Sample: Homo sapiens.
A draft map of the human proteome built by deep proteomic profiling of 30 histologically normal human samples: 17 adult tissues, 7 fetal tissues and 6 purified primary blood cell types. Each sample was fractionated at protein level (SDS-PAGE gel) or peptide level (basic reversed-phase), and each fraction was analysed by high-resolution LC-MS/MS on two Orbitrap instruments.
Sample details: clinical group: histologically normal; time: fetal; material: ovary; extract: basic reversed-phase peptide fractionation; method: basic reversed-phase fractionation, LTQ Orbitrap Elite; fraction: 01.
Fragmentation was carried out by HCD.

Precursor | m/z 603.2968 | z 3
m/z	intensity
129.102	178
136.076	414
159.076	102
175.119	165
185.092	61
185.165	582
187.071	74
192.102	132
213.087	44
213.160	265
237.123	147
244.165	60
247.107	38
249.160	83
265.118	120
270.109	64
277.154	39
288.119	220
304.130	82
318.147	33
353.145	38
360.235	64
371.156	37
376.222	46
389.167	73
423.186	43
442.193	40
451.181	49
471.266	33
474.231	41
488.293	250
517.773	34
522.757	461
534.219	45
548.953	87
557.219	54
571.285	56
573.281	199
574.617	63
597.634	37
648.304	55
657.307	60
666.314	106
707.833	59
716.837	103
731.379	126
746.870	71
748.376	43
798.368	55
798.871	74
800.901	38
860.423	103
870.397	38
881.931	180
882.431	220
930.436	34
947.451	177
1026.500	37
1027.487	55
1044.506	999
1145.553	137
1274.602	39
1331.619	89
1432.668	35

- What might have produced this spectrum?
    VLYTGETPSEQDQGKR | 0.99

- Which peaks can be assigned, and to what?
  {"136.08": "Imm-Y", "159.08": "int TG", "175.12": "y(1)", "185.09": "int PS", "185.17": "a(2)", "187.07": "int GE", "213.16": "b(2)", "237.12": "int YT-CO", "247.11": "int YT-H2O", "249.16": "int LY-CO", "265.12": "int YT", "270.11": "int TGE-H2O", "277.15": "int LY", "288.12": "int TGE", "360.24": "y(3)", "376.22": "b(3)", "389.17": "int TGET", "442.19": "int PSEQ", "451.18": "int YTGE", "471.27": "y(4)-NH3", "474.23": "y(8)^2", "488.29": "y(4)", "522.76": "y(9)^2", "557.22": "int PSEQD", "573.28": "y(10)^2", "657.31": "y(12)-H2O^2", "666.31": "y(12)^2", "707.83": "y(13)-H2O^2", "716.84": "y(13)^2", "731.38": "y(6)", "798.37": "y(14)^2", "798.87": "y(14)^2+i", "860.42": "y(7)", "930.44": "y(8)-NH3", "947.45": "y(8)", "1026.50": "y(9)-H2O", "1027.49": "y(9)-NH3", "1044.51": "y(9)", "1145.55": "y(10)", "1274.60": "y(11)", "1331.62": "y(12)", "1432.67": "y(13)"}

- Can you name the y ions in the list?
  y1, y3, y4, y6, y7, y8, y9, y10, y11, y12, y13 and y14.

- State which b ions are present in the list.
  b2 and b3.

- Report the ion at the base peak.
  The annotation at m/z 1044.506 is y(9), which stands for the last 9 residues (PSEQDQGKR), charge 1+.